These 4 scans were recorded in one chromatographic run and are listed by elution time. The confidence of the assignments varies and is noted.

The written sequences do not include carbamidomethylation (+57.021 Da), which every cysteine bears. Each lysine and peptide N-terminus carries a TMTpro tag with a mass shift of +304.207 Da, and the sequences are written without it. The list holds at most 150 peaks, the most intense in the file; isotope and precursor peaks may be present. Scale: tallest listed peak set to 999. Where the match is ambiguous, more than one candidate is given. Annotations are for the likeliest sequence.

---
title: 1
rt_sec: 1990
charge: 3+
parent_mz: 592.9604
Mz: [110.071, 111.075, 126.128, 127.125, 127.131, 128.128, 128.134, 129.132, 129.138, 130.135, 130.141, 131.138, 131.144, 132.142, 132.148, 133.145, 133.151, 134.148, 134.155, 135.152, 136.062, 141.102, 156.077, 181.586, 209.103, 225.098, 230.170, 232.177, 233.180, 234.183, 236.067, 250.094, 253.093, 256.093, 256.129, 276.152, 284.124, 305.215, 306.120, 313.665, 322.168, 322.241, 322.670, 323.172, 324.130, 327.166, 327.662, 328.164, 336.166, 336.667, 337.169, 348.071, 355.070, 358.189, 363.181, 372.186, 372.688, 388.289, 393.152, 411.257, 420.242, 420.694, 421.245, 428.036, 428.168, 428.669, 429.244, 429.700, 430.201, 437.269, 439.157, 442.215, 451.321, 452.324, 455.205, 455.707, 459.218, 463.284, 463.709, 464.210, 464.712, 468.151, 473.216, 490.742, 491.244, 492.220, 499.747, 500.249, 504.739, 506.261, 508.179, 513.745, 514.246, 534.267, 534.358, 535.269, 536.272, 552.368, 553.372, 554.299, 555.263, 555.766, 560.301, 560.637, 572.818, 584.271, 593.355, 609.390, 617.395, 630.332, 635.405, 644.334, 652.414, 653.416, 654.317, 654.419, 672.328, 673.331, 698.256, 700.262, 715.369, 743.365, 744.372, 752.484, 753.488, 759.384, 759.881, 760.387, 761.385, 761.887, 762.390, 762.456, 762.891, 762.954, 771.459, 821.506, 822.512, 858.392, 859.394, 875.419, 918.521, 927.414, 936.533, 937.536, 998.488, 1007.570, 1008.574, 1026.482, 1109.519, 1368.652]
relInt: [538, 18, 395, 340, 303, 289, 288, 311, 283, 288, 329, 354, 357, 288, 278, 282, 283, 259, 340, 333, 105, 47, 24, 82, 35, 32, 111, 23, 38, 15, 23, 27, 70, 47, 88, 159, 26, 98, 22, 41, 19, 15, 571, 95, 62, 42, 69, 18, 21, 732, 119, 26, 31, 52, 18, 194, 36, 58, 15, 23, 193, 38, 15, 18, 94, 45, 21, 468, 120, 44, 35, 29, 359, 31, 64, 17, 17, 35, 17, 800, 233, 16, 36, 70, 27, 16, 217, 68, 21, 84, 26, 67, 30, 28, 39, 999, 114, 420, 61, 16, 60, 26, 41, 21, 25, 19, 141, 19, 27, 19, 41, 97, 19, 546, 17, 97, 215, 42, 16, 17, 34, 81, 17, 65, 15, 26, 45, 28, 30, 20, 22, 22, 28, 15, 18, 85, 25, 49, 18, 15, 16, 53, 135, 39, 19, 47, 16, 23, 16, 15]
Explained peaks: 110.071 -> imm(H); 111.075 -> imm(H) 13C; 126.128 -> reporter; 127.125 -> reporter; 127.131 -> reporter; 128.128 -> reporter; 128.134 -> reporter; 129.132 -> reporter; 129.138 -> reporter; 130.135 -> reporter; 130.141 -> reporter; 131.138 -> reporter; 131.144 -> reporter; 132.142 -> reporter; 132.148 -> reporter; 133.145 -> reporter; 133.151 -> reporter; 134.148 -> reporter; 134.155 -> reporter; 135.152 -> reporter; 209.103 -> internal-HA; 225.098 -> internal-DH-CO; 253.093 -> internal-DH; 305.215 -> whole tag; 324.130 -> internal-DHA; 327.662 -> b3-H2O²⁺; 328.164 -> b3-H2O²⁺ 13C; 336.667 -> b3²⁺; 337.169 -> b3²⁺ 13C; 363.181 -> b4-H2O²⁺; 372.186 -> b4²⁺; 372.688 -> b4²⁺ 13C; 411.257 -> y5-H3PO4²⁺; 420.242 -> b1; 420.694 -> b5-H2O²⁺; 421.245 -> b1 13C; 429.700 -> b5²⁺; 430.201 -> b5²⁺ 13C; 439.157 -> internal-DHAD; 451.321 -> y1; 452.324 -> y1 13C; 464.210 -> b6-H3PO4²⁺; 464.712 -> b6-H3PO4²⁺ 13C; 513.745 -> b7-H3PO4²⁺; 514.246 -> b7-H3PO4²⁺ 13C; 534.358 -> y2-H2O; 535.269 -> b2; 536.272 -> b2 13C; 552.368 -> y2; 553.372 -> y2 13C; 560.301 -> p-H3PO4³⁺; 560.637 -> p-H3PO4³⁺ 13C; 572.818 -> y8-H3PO4²⁺; 630.332 -> y9-H3PO4²⁺; 635.405 -> y3-H2O; 644.334 -> a3; 653.416 -> y3; 654.317 -> b3-H2O; 654.419 -> y3 13C; 672.328 -> b3; 673.331 -> b3 13C; 715.369 -> a4; 743.365 -> b4; 744.372 -> b4 13C; 752.484 -> y4; 753.488 -> y4 13C; 821.506 -> y5-H3PO4; 822.512 -> y5-H3PO4 13C; 858.392 -> b5; 859.394 -> b5 13C; 927.414 -> b6-H3PO4; 936.533 -> y6-H3PO4; 937.536 -> y6-H3PO4 13C; 1007.570 -> y7-H3PO4; 1008.574 -> y7-H3PO4 13C; 1026.482 -> b7-H3PO4
Peptide: DDHADS(ph)VTTK
ID confidence: 99%
Mods: phosphorylation on S6 | Error: +0.3 ppm | Share of listed intensity explained: 79% | Neutral mass: 1775.859 Da | Order not fixed by the main ion series: none

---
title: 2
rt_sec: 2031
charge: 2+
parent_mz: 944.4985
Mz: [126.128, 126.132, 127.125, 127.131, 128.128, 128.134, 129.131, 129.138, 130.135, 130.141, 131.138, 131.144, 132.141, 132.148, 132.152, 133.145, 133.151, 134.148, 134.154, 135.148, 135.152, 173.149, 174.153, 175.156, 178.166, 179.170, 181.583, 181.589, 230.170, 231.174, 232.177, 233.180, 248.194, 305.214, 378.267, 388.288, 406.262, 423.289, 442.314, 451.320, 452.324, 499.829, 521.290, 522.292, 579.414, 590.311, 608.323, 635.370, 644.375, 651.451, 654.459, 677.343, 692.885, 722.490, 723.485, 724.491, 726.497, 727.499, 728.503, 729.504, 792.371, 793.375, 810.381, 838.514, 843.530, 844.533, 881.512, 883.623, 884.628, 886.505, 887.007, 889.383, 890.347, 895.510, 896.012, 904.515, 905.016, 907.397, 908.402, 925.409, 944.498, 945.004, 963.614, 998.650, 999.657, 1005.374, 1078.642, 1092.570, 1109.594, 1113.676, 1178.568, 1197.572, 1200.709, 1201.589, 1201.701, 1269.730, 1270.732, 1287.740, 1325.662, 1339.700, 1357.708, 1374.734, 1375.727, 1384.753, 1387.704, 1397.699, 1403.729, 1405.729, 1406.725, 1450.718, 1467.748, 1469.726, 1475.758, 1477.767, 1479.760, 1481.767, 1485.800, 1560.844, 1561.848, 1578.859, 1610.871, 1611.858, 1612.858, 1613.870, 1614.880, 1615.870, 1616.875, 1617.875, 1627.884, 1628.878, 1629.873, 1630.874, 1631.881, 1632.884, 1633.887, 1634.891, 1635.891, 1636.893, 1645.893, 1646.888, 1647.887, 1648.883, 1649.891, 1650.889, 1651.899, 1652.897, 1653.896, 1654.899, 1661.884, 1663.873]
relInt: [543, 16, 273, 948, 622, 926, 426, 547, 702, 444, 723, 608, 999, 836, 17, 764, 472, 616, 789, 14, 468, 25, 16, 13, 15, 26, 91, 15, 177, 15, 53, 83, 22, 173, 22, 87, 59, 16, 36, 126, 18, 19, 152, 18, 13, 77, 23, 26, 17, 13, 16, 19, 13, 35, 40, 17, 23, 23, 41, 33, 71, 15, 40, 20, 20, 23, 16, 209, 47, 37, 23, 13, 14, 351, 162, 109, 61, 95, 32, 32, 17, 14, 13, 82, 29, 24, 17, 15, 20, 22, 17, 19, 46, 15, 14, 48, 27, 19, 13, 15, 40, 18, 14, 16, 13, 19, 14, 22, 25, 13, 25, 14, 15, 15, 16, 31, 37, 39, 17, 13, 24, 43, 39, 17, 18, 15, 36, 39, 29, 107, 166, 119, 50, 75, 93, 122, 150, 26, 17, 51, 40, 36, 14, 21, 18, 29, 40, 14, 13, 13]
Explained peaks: 126.128 -> reporter; 126.132 -> reporter; 127.125 -> reporter; 127.131 -> reporter; 128.128 -> reporter; 128.134 -> reporter; 129.131 -> reporter; 129.138 -> reporter; 130.135 -> reporter; 130.141 -> reporter; 131.138 -> reporter; 131.144 -> reporter; 132.141 -> reporter; 132.148 -> reporter; 132.152 -> reporter; 133.145 -> reporter; 133.151 -> reporter; 134.148 -> reporter; 134.154 -> reporter; 135.148 -> reporter; 135.152 -> reporter; 305.214 -> whole tag; 378.267 -> a1; 406.262 -> b1; 451.320 -> y1; 452.324 -> y1 13C; 521.290 -> b2; 522.292 -> b2 13C; 590.311 -> b3-H3PO4; 635.370 -> y6-H3PO4²⁺; 677.343 -> b4-H3PO4; 692.885 -> y7-H3PO4²⁺; 792.371 -> b5-H3PO4; 793.375 -> b5-H3PO4 13C; 883.623 -> y2; 884.628 -> y2 13C; 890.347 -> b5; 895.510 -> p-H3PO4²⁺; 896.012 -> p-H3PO4²⁺ 13C; 907.397 -> b6-H3PO4; 908.402 -> b6-H3PO4 13C; 944.498 -> p²⁺; 945.004 -> p²⁺ 13C; 998.650 -> y3; 999.657 -> y3 13C; 1005.374 -> b6; 1113.676 -> y4; 1200.709 -> y5; 1269.730 -> y6-H3PO4; 1270.732 -> y6-H3PO4 13C; 1339.700 -> b7-H3PO4; 1384.753 -> y7-H3PO4
Peptide: TDS(ph)SDDKK
ID confidence: 65%
Competing matches: TDSS(ph)DDKK (prob. 30%)
These differ only in where the modification sits.
Neutral mass: 1886.982 Da

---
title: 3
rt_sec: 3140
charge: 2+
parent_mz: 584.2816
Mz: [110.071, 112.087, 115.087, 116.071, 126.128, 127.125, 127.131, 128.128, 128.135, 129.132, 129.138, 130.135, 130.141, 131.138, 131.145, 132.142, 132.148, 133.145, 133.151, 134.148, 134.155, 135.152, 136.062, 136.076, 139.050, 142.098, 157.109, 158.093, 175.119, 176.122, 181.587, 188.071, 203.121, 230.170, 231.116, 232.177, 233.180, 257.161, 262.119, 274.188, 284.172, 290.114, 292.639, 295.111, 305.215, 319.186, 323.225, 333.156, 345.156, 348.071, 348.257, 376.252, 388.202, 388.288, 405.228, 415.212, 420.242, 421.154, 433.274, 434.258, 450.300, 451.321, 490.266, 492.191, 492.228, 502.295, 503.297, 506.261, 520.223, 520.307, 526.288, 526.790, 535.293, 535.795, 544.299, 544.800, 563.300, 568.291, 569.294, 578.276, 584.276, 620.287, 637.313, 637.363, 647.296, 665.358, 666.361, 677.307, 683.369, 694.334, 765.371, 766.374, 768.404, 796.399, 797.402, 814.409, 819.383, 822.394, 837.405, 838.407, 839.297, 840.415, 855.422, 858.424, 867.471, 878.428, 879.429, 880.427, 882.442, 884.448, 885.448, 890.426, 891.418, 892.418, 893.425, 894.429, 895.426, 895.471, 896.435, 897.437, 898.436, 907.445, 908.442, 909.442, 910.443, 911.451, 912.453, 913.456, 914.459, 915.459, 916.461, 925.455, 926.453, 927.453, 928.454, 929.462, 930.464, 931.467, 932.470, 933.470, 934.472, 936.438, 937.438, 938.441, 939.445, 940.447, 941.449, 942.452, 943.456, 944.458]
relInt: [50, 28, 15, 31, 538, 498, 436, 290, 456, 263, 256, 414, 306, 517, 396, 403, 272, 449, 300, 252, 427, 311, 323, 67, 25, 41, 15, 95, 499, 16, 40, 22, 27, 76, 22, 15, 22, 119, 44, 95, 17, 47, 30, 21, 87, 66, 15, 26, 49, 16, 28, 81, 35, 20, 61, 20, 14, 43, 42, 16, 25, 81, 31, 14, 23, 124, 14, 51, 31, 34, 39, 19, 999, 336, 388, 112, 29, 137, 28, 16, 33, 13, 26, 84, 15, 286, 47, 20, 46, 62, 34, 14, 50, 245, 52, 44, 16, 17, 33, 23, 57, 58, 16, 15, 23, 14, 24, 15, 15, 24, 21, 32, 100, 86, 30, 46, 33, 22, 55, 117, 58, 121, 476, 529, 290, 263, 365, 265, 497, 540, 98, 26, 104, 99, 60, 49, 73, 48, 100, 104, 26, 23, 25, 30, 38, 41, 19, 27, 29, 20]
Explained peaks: 112.087 -> imm(R-NH3); 126.128 -> reporter; 127.125 -> reporter; 127.131 -> reporter; 128.128 -> reporter; 128.135 -> reporter; 129.132 -> reporter; 129.138 -> reporter; 130.135 -> reporter; 130.141 -> reporter; 131.138 -> reporter; 131.145 -> reporter; 132.142 -> reporter; 132.148 -> reporter; 133.145 -> reporter; 133.151 -> reporter; 134.148 -> reporter; 134.155 -> reporter; 135.152 -> reporter; 136.076 -> imm(Y); 157.109 -> y1-H2O; 158.093 -> y1-NH3; 175.119 -> y1; 176.122 -> y1 13C; 257.161 -> y2-NH3; 274.188 -> y2; 305.215 -> whole tag; 348.257 -> a1; 376.252 -> b1; 388.202 -> y3-NH3; 405.228 -> y3; 433.274 -> b2; 502.295 -> b3-H3PO4; 503.297 -> b3-H3PO4 13C; 535.293 -> p-H3PO4²⁺; 535.795 -> p-H3PO4²⁺ 13C; 568.291 -> y4; 569.294 -> y4 13C; 637.313 -> y5-H3PO4; 665.358 -> b4-H3PO4; 666.361 -> b4-H3PO4 13C; 694.334 -> y6-H3PO4; 796.399 -> b5-H3PO4; 797.402 -> b5-H3PO4 13C; 895.471 -> b6-H3PO4
Peptide: AGS(ph)YMVR
ID confidence: 99%
Mods: phosphorylation on S3 | Error: +0.6 ppm | Share of listed intensity explained: 57% | Neutral mass: 1166.549 Da | Order not fixed by the main ion series: none

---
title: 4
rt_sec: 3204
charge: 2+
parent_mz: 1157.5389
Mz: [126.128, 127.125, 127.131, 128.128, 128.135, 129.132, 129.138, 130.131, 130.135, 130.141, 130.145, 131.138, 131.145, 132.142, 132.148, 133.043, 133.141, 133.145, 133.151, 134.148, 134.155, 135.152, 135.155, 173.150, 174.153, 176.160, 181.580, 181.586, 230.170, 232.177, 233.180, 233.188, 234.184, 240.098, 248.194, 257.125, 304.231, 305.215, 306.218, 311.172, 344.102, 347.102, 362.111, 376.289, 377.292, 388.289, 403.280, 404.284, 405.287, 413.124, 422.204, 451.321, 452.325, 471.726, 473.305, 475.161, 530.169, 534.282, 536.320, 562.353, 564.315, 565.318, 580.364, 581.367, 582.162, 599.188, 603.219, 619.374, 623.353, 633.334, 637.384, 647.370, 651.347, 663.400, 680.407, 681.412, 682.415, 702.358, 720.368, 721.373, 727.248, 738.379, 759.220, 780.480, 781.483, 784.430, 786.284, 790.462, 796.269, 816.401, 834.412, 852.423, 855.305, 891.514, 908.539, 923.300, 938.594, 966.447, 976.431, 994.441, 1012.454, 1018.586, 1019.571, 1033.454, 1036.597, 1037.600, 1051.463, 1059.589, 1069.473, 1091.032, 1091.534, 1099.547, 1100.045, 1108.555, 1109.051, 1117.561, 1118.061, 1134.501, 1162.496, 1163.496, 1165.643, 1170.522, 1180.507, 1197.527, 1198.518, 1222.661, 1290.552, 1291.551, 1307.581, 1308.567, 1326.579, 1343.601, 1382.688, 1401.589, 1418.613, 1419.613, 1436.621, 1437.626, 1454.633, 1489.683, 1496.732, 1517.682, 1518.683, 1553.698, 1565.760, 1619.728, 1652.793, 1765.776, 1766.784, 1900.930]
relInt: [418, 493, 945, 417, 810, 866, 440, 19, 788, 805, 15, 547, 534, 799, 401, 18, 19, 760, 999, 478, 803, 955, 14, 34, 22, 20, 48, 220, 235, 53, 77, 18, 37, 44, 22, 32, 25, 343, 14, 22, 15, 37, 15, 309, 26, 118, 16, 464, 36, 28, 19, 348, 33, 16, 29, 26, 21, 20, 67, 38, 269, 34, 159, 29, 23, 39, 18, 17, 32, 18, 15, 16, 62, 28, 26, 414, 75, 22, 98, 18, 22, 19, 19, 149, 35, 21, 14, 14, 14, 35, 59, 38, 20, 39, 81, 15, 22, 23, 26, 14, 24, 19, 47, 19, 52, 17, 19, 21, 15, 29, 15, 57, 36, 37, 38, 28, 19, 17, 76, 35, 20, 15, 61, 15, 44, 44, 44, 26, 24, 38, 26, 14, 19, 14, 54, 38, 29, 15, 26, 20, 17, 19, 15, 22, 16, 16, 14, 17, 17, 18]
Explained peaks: 126.128 -> reporter; 127.125 -> reporter; 127.131 -> reporter; 128.128 -> reporter; 128.135 -> reporter; 129.132 -> reporter; 129.138 -> reporter; 130.131 -> reporter; 130.135 -> reporter; 130.141 -> reporter; 130.145 -> reporter; 131.138 -> reporter; 131.145 -> reporter; 132.142 -> reporter; 132.148 -> reporter; 133.043 -> imm(C(cam)); 133.141 -> reporter; 133.145 -> reporter; 133.151 -> reporter; 134.148 -> reporter; 134.155 -> reporter; 135.152 -> reporter; 135.155 -> reporter; 257.125 -> internal-QQ; 305.215 -> whole tag; 306.218 -> whole tag 13C; 347.102 -> internal-CGE; 376.289 -> a1; 377.292 -> a1 13C; 404.284 -> b1; 405.287 -> b1 13C; 451.321 -> y1; 452.325 -> y1 13C; 475.161 -> internal-CGEQ; 536.320 -> a2; 562.353 -> y2-H2O; 564.315 -> b2; 565.318 -> b2 13C; 580.364 -> y2; 581.367 -> y2 13C; 623.353 -> a3; 633.334 -> b3-H2O; 651.347 -> b3; 663.400 -> y3-H2O; 681.412 -> y3; 682.415 -> y3 13C; 720.368 -> b4-H3PO4; 721.373 -> b4-H3PO4 13C; 780.480 -> y4; 781.483 -> y4 13C; 834.412 -> b5-H3PO4; 891.514 -> y5-NH3; 908.539 -> y5; 994.441 -> b6-H3PO4; 1018.586 -> y6-H2O; 1019.571 -> y6-NH3; 1036.597 -> y6; 1037.600 -> y6 13C; 1051.463 -> b7-H3PO4; 1108.555 -> p-H3PO4²⁺; 1109.051 -> p-H3PO4²⁺ 13C; 1165.643 -> y7; 1180.507 -> b8-H3PO4; 1222.661 -> y8; 1308.567 -> b9-H3PO4; 1382.688 -> y9; 1436.621 -> b10-H3PO4; 1437.626 -> b10-H3PO4 13C; 1496.732 -> y10; 1565.760 -> y11-H3PO4; 1652.793 -> y12-H3PO4; 1765.776 -> b13-H3PO4; 1766.784 -> b13-H3PO4 13C
Peptide: VCSS(ph)NCGEQQVTEK
ID confidence: 99%
Mods: phosphorylation on S4 | Error: +0.2 ppm | Share of listed intensity explained: 87% | Neutral mass: 2313.063 Da | Order not fixed by the main ion series: none

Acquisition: Source species: Plasmodium falciparum 3D7. Saponin-lysed schizonts, urea extraction, LysC/trypsin digestion, TMTpro 18-plex labelling, SMOAC (TiO2 and Fe-NTA) phosphopeptide enrichment, high-pH reversed-phase fractionation; nanoLC on 50 cm EASY-Spray column, Orbitrap DDA with HCD MS2 and SPS MS3. Digest: trypsin. Acquisition: HCD on Orbitrap Eclipse.